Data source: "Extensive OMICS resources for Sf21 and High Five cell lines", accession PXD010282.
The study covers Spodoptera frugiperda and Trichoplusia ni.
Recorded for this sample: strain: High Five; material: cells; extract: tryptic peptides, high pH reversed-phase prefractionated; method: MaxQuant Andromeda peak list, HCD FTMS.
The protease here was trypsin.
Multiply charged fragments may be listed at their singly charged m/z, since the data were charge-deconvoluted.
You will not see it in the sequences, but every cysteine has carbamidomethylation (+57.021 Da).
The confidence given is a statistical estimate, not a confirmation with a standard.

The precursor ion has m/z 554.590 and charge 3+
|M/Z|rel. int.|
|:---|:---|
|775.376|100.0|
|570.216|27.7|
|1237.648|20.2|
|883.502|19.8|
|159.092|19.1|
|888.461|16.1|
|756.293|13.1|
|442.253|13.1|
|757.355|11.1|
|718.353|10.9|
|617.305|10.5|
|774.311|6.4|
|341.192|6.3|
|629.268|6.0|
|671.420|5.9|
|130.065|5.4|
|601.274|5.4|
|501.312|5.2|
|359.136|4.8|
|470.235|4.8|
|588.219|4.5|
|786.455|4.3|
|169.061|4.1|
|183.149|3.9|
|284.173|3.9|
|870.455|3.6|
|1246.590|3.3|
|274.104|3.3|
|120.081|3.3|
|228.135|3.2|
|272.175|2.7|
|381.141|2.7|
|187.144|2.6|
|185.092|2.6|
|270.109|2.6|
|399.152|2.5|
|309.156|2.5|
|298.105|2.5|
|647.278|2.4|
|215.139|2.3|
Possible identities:
  QGETGDWIGTFEGHK (confidence 0.99)
Modifications: none
Monoisotopic mass: 1660.7481 Da
Intensity explained: 71%
Order not fixed by the main ion series: Q1-T4, G5-D6, H14-K15
Assigned peaks:
mz,ion
120.081,imm(F)
159.092,imm(W)
169.061,b2-NH3
274.104,internal TGD
284.173,y2
298.105,b3-NH3
309.156,y5++
341.192,y3
359.136,internal GDW
399.152,b4-NH3
470.235,y4
570.216,b6-H2O
588.219,b6
617.305,y5
718.353,y6
756.293,b7-H2O
757.355,y7-H2O
774.311,b7
775.376,y7
870.455,y8-H2O
888.461,y8
1246.590,y11